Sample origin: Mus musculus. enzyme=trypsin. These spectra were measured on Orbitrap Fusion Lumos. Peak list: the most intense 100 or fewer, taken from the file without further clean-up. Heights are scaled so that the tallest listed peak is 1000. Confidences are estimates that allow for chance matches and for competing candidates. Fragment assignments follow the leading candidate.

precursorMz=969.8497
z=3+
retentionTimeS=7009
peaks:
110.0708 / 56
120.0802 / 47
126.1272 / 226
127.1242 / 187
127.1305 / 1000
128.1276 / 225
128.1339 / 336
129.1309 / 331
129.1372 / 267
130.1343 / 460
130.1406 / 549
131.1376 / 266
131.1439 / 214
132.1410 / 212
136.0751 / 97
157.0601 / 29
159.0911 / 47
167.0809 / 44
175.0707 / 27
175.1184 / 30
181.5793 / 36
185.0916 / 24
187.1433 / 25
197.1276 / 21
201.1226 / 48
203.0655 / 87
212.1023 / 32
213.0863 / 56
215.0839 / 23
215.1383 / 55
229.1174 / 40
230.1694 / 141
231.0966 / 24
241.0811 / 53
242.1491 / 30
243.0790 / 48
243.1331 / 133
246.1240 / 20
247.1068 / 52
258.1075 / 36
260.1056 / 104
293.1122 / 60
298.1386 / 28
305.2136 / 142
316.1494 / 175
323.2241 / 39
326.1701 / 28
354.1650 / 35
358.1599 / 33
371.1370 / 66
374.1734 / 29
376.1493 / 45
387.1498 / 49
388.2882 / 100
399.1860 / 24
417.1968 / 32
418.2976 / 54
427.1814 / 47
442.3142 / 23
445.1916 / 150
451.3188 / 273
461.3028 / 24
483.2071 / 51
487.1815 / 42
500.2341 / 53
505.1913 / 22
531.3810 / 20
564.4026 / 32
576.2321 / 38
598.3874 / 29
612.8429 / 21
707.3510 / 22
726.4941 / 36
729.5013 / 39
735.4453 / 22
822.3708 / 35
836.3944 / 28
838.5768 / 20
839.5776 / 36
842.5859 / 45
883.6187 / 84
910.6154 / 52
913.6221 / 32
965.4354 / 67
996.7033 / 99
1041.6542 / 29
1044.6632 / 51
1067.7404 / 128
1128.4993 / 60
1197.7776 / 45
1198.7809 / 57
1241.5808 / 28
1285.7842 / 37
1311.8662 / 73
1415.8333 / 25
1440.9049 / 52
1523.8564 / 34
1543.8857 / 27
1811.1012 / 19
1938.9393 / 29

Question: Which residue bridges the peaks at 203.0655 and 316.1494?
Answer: The distance between the peaks is 113.0839, which fits the residue mass of leucine or isoleucine (L/I), 113.0841.

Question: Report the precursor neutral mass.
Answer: By the relation M = (m/z − 1.00728) × 3, M is 2906.527 Da.

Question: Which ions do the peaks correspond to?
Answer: 451.3188 = y_1, 883.6187 = y_2, 442.3142 = y_2²⁺, 996.7033 = y_3, 1067.7404 = y_4, 1198.7809 = y_5, 1311.8662 = y_6, 1440.9049 = y_7, 1811.1012 = y_10, 203.0655 = b_2, 316.1494 = b_3, 445.1916 = b_4, 576.2321 = b_5, 298.1386 = b_3-H2O, 427.1814 = b_4-H2O, 175.0707 = a_2, 417.1968 = a_4, 358.1599 = int. DLE, 374.1734 = int. LEM, 387.1498 = int. QEE, 500.2341 = int. LQEE, 136.0751 = imm Y, 305.2136 = cleaved tag, 126.1272 = reporter, 127.1242 = reporter, 127.1305 = reporter, 128.1276 = reporter, 128.1339 = reporter, 129.1309 = reporter, 129.1372 = reporter, 130.1343 = reporter, 130.1406 = reporter, 131.1376 = reporter, 131.1439 = reporter, 132.1410 = reporter

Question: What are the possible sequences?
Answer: SDLEMQYETLQEELMALK[+304.2071]K[+304.2071] (confidence 0.99)

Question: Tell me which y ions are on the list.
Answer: y1, y2, y3, y4, y5, y6, y7 and y10.